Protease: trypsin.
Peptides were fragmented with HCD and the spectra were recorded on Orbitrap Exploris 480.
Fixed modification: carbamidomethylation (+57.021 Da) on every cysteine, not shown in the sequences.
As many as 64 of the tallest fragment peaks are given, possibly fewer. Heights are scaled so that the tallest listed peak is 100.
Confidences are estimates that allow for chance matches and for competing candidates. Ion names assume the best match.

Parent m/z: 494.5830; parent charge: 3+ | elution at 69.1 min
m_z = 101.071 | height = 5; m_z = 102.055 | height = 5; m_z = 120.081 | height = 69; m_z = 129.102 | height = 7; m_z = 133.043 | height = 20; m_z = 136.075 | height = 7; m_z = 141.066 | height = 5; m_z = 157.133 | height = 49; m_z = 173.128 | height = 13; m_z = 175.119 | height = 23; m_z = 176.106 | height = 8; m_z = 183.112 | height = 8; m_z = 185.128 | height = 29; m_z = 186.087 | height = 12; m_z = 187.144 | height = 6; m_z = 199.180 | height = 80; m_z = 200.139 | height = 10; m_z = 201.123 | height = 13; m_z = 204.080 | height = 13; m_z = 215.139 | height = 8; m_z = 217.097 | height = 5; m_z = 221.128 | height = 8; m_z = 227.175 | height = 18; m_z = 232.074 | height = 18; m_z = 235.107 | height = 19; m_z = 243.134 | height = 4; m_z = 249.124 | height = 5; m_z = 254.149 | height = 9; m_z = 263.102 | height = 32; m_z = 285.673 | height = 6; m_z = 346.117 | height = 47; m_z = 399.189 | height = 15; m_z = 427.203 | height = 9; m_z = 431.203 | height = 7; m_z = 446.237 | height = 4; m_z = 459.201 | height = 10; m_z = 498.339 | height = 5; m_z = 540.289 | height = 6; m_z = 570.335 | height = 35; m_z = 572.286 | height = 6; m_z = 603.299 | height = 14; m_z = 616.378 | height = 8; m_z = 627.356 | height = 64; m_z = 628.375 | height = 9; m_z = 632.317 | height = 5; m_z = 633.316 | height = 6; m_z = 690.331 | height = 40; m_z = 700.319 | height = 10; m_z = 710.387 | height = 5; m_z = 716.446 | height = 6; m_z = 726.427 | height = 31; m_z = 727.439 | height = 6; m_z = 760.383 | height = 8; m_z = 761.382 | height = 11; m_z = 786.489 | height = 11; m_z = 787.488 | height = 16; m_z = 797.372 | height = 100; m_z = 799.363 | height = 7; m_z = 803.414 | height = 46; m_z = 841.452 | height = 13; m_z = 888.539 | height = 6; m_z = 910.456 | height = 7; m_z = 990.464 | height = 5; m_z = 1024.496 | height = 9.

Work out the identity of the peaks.
m/z 175.119: y1
m/z 427.203: y3
m/z 540.289: y4
m/z 700.319: y5
m/z 797.372: y6
m/z 399.189: y6^2
m/z 910.456: y7
m/z 1024.496: y8
m/z 227.175: b2
m/z 572.286: b5
m/z 199.180: a2
m/z 346.117: internal-CAN
m/z 459.201: internal-ICAN
m/z 133.043: C(cam) immonium

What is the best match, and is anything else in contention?
LICANIPCIHDR (prob. 99%)
Likely also present: FDVGPGQLR/2 at m/z 494.77, with b2 263.102, y5 570.335, y6 627.356, y7 726.427, y8 841.452